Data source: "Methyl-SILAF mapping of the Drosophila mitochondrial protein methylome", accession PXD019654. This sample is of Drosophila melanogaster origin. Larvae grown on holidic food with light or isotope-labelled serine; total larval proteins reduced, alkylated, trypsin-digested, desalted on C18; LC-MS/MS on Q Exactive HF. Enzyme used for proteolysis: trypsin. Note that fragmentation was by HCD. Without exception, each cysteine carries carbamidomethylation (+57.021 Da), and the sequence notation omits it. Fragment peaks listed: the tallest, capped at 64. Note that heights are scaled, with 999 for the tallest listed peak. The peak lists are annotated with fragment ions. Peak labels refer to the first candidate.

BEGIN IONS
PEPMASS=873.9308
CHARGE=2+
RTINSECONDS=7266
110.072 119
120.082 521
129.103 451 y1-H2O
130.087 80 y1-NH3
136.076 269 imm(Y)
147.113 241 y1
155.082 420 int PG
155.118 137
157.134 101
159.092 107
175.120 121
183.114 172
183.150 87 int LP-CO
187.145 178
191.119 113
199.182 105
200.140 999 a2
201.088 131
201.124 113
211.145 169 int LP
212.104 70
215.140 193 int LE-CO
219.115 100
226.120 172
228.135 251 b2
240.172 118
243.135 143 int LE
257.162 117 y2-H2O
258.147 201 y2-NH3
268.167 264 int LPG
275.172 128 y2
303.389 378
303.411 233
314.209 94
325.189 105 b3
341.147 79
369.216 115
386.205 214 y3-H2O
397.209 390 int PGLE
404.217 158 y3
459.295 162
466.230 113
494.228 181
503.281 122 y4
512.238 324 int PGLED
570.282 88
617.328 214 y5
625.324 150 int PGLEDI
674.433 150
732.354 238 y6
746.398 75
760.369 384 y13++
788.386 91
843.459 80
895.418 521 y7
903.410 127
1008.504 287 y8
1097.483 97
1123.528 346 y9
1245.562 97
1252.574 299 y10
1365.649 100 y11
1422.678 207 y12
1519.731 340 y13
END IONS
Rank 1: NLPGLEDIYDNVEQK - 99%
Mods: none | Formula: C76H119N19O28 | Calculated mass: 1745.8472 Da | Share of listed intensity explained: 65% | Backbone bonds with an ion: 13 of 14 | Order taken from the database: N1-L2